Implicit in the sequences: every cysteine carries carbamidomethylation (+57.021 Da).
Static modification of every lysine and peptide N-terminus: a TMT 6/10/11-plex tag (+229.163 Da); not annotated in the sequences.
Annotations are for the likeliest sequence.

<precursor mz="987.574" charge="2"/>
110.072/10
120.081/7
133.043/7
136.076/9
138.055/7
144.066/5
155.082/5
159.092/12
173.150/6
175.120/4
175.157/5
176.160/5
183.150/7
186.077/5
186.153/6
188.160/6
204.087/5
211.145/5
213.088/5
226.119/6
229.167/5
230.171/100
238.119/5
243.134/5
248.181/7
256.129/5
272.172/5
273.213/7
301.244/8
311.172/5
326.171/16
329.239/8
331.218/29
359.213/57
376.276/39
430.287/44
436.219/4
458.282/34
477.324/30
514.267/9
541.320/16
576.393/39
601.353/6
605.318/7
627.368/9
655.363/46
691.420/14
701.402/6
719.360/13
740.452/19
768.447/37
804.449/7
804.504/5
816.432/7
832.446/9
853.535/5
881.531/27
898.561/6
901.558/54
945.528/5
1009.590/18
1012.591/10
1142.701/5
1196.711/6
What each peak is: y_1 at 376.276; y_2 at 477.324; y_3 at 576.393; y_4 at 691.420; y_5 at 804.504; y_6 at 901.558; y_8 at 1142.701; b_1 at 359.213; b_2 at 458.282; b_3 at 605.318; b_4 at 719.360; b_5 at 832.446; b_6 at 945.528; y_7-NH3 at 1012.591; b_3-CH4SO at 541.320; b_4-CH4SO at 655.363; b_5-CH4SO at 768.447; b_6-CH4SO at 881.531; b_7-CH4SO at 1009.590; a_1 at 331.218; a_2 at 430.287; a_5 at 804.449; internal PL-CO at 183.150; internal PL at 211.145; internal QP at 226.119; internal PLN(+0.98) at 326.171; intact tag at 230.171
Proposed peptides:
- EVM(+15.99)NLLQPLN(+0.98)VTK	99%
Modifications: oxidation on M3 and deamidation on N10
Theoretical neutral mass: 1973.1273 Da
Explained intensity: 73%
Source protein: Carboxypeptidase Q (Cpq, Q9WVJ3)
Position in protein: 385-397
Taxon: Mus musculus
Neutral mass: 1973.133 Da
Stretches of unproven order: none

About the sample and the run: The sample was sourced from Mus musculus. Sample conditions: strain: C57BL/6J; material: pancreatic islets.